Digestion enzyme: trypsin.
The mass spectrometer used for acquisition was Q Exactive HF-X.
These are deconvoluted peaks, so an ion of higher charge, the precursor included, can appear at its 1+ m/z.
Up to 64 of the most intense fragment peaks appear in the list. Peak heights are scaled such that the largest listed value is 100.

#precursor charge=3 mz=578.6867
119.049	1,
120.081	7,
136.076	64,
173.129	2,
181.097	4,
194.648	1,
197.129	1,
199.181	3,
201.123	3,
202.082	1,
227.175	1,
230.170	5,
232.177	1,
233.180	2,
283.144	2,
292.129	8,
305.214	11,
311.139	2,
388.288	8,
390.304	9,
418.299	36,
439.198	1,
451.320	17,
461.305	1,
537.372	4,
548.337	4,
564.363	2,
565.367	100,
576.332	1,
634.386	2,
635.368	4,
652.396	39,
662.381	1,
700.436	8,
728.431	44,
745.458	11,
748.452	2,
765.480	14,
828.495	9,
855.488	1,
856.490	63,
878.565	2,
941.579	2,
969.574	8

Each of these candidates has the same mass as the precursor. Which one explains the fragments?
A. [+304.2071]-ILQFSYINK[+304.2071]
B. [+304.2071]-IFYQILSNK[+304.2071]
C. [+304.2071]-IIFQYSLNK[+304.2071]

The answer is B.

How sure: 0.99
Peaks accounted for: {"immonium F": 120.081, "immonium Y": 136.076, "int. LS-CO": 173.129, "int. IL-CO": 199.181, "int. LS": 201.123, "int. SN": 202.082, "int. IL": 227.175, "int. FY-CO": 283.144, "int. YQ": 292.129, "cleaved tag": 305.214, "int. FY": 311.139, "a1": 390.304, "b1": 418.299, "int. FYQ": 439.198, "y1": 451.320, "a2": 537.372, "y2-NH3": 548.337, "b2": 565.367, "y3-H2O": 634.386, "y3-NH3": 635.368, "y3": 652.396, "a3": 700.436, "b3": 728.431, "y4-NH3": 748.452, "y4": 765.480, "a4": 828.495, "b4": 856.490, "y5": 878.565, "a5": 941.579, "b5": 969.574}